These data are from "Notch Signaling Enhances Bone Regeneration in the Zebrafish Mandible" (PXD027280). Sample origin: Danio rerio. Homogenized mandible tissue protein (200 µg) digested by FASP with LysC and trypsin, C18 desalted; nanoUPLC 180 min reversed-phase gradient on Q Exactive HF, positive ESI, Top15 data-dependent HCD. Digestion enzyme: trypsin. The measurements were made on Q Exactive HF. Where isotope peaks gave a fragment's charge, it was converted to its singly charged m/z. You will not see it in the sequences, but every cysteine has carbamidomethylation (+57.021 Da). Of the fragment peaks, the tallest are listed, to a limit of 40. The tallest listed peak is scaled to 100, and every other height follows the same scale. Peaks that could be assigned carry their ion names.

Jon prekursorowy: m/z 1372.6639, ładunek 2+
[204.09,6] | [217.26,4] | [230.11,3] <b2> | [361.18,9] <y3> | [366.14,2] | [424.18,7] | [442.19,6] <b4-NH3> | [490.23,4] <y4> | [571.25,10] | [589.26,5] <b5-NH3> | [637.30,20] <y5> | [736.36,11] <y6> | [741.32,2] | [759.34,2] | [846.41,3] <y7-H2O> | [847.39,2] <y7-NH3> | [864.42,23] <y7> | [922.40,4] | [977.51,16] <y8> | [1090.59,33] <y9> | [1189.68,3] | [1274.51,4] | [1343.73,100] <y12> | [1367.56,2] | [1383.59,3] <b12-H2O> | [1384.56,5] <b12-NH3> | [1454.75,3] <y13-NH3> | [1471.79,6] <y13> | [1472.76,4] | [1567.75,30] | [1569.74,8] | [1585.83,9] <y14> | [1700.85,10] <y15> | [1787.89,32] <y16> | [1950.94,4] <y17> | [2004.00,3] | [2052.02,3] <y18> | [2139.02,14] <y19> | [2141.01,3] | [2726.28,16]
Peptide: QTQTFSTYSDNQPGVLIQVFEGER
Certainty: 0.99
Lower-ranked matches: none close
Mods: none
Molecular formula: C120H182N32O42
Calculated monoisotopic mass: 2743.3089 Da
Intensity explained: 74%
Bond coverage: 16 of 23
From protein: Heat shock cognate 71 kDa protein (hsp70.2, B0UXR9)
Position in protein: 426-449
Species: Danio rerio
Precursor neutral mass: 2743.313 Da
Residues the ladder does not order: Q1-T2, Q3-F5, P13-V15, G22-R24